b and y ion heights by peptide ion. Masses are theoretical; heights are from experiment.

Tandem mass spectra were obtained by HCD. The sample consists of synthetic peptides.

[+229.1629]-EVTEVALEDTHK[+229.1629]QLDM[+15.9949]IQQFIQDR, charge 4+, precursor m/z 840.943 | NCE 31
[
* 175.119	333 "y1"
* 418.204	222 "y3"
* 531.289	222 "y4"
* 604.337	556 "b12+++"
* 647.023	444 "b13+++"
* 678.357	444 "y5"
* 682.365	111 "y14+++"
* 684.717	556 "b14+++"
* 688.371	444 "b4"
* 716.047	444 "y15+++"
* 723.060	1000 "b15+++"
* 727.372	111 "b11++"
* 772.072	556 "b16+++"
* 787.440	444 "b5"
* 806.416	556 "y6"
* 809.766	444 "b17+++"
* 835.099	111 "y18+++"
* 852.452	444 "b18+++"
* 858.477	667 "b6"
* 895.139	333 "b19+++"
* 934.474	556 "y7"
* 944.161	222 "b20+++"
* 954.514	333 "y13++"
* 971.561	111 "b7"
* 1023.044	222 "y14++"
* 1047.558	222 "y8"
* 1062.885	111 "b23+++"
* 1073.568	111 "y15++"
* 1084.086	111 "b15++"
* 1100.604	111 "b8"
* 1131.081	222 "y16++"
* 1194.594	222 "y9"
* 1195.602	333 "y17++"
* 1215.631	333 "b9"
* 1252.144	111 "y18++"
* 1309.620	222 "y10"
]

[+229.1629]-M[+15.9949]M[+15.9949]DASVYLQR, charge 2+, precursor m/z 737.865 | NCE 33
[
* 175.119	1000 "y1"
* 377.206	286 "b1"
* 579.325	143 "y4"
* 639.268	286 "b3"
* 836.462	1000 "y7"
* 896.406	143 "b6"
* 951.489	143 "y8"
]

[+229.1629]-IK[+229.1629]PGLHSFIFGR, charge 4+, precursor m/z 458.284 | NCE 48
[
* 175.119	310 "y1"
* 232.140	130 "y2"
* 343.254	230 "b1"
* 350.760	490 "b2++"
* 379.209	350 "y3"
* 397.925	20 "b7+++"
* 399.286	60 "b3++"
* 427.797	1000 "b4++"
* 484.339	410 "b5++"
* 492.293	240 "y4"
* 552.868	10 "b6++"
* 639.361	100 "y5"
* 700.512	50 "b2"
* 726.393	130 "y6"
* 854.586	30 "b4"
* 863.452	10 "y7"
]